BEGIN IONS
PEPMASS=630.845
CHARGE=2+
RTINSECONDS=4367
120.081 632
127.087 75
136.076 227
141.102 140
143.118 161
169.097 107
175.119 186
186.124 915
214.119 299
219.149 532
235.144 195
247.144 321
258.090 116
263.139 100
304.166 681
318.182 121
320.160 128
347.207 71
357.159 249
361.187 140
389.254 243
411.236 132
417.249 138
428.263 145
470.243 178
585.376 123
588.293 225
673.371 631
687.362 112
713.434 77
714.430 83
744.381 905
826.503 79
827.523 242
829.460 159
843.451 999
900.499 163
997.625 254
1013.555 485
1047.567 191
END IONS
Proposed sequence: NVFAGVPC(cam)VIGK (90%)
PTMs: carbamidomethylation on C8
Chemical formula: C57H93N15O15S
Calculated mass: 1259.6696 Da
Explained intensity: 34%
Bonds covered: 4 of 11
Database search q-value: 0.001
Protein: L-lactate dehydrogenase (ldh, Q185V1)
Location: 275-286
Organism: Clostridioides difficile
Fragment annotation:
* 673.371 = y6
* 829.460 = y8
* 900.499 = y9
* 1047.567 = y10
* 214.119 = b2
* 361.187 = b3
* 186.124 = a2
* 318.182 = int VFA
* 357.159 = int VPC(cam)
* 470.243 = int PC(cam)VI
* 120.081 = imm. F

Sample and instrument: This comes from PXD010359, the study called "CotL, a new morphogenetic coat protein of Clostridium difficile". Derived from Clostridioides difficile 630. Conditions of this sample: strain: 630; material: spores; extract: total spore proteins, urea 8 M. For digestion, trypsin was used. The measurements used Q Exactive HF as the mass spectrometer and HCD for fragmentation.